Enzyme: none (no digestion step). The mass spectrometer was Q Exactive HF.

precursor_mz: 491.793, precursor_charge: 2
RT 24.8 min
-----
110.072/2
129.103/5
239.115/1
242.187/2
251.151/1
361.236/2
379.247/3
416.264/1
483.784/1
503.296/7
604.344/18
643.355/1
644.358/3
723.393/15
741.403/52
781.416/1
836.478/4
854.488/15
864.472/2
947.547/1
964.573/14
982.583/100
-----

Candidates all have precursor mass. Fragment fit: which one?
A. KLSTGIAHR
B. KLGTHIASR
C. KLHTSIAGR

Select C (KLHTSIAGR).

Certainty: 99%
Ions assigned:
416.264,y4
503.296,y5
604.344,y6
741.403,y7
854.488,y8
242.187,b2
379.247,b3
723.393,y7-H2O
836.478,y8-H2O
361.236,b3-H2O
982.583,precursor
239.115,HT internal
251.151,LH internal
110.072,immonium H